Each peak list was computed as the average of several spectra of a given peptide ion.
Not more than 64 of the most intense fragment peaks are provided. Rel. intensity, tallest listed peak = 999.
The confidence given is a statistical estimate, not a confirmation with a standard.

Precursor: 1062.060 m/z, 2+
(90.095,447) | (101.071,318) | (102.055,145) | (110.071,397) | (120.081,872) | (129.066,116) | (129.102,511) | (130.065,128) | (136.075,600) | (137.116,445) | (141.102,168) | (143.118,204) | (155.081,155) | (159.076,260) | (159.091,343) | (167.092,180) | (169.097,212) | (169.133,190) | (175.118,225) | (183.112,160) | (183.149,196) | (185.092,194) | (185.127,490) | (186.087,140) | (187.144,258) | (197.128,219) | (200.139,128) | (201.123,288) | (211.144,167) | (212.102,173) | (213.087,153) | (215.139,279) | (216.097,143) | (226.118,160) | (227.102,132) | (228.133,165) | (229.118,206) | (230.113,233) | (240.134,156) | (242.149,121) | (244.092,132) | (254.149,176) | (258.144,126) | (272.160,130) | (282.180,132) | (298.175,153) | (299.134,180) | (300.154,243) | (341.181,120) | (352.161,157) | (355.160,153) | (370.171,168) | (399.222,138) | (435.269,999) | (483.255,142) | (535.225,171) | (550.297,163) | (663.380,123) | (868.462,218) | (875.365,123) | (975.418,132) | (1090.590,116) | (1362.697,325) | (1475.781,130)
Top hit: TGISAAFLGNTAEQVIDHLR(+10)
ID confidence: strong
Mods: a heavy SILAC label on R20
Calculated monoisotopic mass: 2122.1046 Da
Explained intensity: 38%
Protein match: Universal stress protein E (uspE, P0AAC0)
Protein positions: 274-293
Protein's organism: Escherichia coli
Order taken from the database: T1-G2, S4-F7, G9-T11, A12-V15, H18-L19
Ion assignments:
(90.095,447) [?] | (101.071,318) [Q immonium] | (102.055,145) [E immonium] | (110.071,397) [H immonium] | (120.081,872) [F immonium] | (129.066,116) [?] | (129.102,511) [?] | (130.065,128) [?] | (136.075,600) [?] | (137.116,445) [?] | (141.102,168) [?] | (143.118,204) [?] | (155.081,155) [?] | (159.076,260) [b(2)] | (159.091,343) [?] | (167.092,180) [?] | (169.097,212) [?] | (169.133,190) [?] | (175.118,225) [?] | (183.112,160) [?] | (183.149,196) [?] | (185.092,194) [?] | (185.127,490) [y(1)] | (186.087,140) [?] | (187.144,258) [?] | (197.128,219) [?] | (200.139,128) [?] | (201.123,288) [?] | (211.144,167) [?] | (212.102,173) [internal SAA-18] | (213.087,153) [?] | (215.139,279) [?] | (216.097,143) [?] | (226.118,160) [?] | (227.102,132) [?] | (228.133,165) [?] | (229.118,206) [?] | (230.113,233) [internal SAA] | (240.134,156) [internal GIS-18] | (242.149,121) [?] | (244.092,132) [?] | (254.149,176) [b(3)-18] | (258.144,126) [internal GIS] | (272.160,130) [b(3)] | (282.180,132) [?] | (298.175,153) [?] | (299.134,180) [?] | (300.154,243) [?] | (341.181,120) [b(4)-18] | (352.161,157) [?] | (355.160,153) [?] | (370.171,168) [?] | (399.222,138) [?] | (435.269,999) [y(3)] | (483.255,142) [b(6)-18] | (535.225,171) [?] | (550.297,163) [y(4)] | (663.380,123) [y(5)] | (868.462,218) [?] | (875.365,123) [?] | (975.418,132) [?] | (1090.590,116) [y(9)] | (1362.697,325) [y(12)] | (1475.781,130) [y(13)]

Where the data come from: The sample was sourced from Escherichia coli. Fragmentation: HCD.